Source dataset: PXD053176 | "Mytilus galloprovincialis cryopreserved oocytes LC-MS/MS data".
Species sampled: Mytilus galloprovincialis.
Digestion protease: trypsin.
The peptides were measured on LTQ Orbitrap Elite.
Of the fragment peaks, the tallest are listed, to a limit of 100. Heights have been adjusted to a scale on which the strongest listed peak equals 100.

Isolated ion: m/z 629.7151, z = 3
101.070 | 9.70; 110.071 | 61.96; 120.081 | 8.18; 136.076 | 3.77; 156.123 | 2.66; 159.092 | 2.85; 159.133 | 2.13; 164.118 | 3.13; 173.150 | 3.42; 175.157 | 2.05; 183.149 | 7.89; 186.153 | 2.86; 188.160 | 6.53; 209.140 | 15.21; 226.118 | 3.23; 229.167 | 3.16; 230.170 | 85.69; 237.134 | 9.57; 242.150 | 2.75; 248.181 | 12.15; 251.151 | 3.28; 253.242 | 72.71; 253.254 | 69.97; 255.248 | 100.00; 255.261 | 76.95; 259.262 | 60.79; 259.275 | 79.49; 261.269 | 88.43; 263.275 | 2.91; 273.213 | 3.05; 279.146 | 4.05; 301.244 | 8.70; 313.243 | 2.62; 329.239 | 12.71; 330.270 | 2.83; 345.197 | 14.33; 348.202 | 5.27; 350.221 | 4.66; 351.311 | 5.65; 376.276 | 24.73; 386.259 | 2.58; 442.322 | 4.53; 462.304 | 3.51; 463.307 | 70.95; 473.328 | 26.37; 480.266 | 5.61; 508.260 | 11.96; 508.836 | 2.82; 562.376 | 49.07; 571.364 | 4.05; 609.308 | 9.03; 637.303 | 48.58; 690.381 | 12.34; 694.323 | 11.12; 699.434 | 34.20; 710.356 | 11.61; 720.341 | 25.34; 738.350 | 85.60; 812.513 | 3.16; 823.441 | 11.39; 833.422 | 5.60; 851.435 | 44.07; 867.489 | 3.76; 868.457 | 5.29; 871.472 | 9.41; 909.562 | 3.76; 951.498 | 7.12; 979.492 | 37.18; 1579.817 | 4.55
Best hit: (tmt)-VLEQGDWK(tmt)PK(tmt) - 90%
Molecular formula: C79[13C]12H146N17[15N]3O22
Monoisotopic mass: 1886.1234 Da
Error: +0.0 ppm
Cleavages seen: 6 of 9
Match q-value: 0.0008
Protein's organism: Mytilus galloprovincialis
Order taken from the database: Q4-D6, W7-K8
Identified fragments: Imm-Q 101.070; Imm-W 159.092; cleaved tag 230.170; a1 301.244; b1 329.239; y1 376.276; b2 442.322; y2 473.328; y4 2+ 508.836; b3 571.364; b6 871.472